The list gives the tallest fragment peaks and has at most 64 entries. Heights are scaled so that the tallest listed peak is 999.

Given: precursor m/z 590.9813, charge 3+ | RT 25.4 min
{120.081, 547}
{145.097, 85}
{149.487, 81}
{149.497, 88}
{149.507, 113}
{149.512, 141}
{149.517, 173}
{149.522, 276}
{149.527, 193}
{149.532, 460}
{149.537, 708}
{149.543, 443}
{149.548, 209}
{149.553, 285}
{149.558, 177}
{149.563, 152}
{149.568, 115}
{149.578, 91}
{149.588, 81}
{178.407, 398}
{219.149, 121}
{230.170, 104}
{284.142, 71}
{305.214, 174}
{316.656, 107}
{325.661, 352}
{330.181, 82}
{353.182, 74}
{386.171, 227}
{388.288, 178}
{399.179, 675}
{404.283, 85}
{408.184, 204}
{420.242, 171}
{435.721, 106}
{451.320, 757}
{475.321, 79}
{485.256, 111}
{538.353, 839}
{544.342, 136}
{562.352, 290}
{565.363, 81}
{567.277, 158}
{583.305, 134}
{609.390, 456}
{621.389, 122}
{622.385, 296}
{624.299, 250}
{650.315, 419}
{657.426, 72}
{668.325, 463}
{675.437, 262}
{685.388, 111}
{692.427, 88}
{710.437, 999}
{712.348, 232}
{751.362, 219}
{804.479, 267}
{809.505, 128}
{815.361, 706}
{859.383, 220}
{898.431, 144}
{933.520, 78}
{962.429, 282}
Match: [TMTpro]-DM[Oxidation]TM[Oxidation]FVTASK[TMTpro] (prob. 99%)
Chemical formula: C64[13C]14H129N13[15N]4O24S2
Intensity explained: 41%
Bond coverage: 9 of 9
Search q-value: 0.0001
Protein: Eukaryotic translation initiation factor 3 subunit I (EIF3I, Q13347)
Measured neutral mass: 1769.922 Da
Order not shown by the fragments: none
Ion assignments: 451.320 is y1; 538.353 is y2; 609.390 is y3; 710.437 is y4; 809.505 is y5; 420.242 is b1; 567.277 is b2; 668.325 is b3; 815.361 is b4; 962.429 is b5; 692.427 is y4-H2O; 650.315 is b3-H2O; 751.362 is b4-CH4SO; 898.431 is b5-CH4SO; 120.081 is immonium F; 305.214 is intact tag

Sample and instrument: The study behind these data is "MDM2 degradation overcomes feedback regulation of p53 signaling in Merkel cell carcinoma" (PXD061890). The sample was sourced from Homo sapiens. For digestion, trypsin was used. Which instrument and fragmentation? Orbitrap Fusion Lumos and HCD.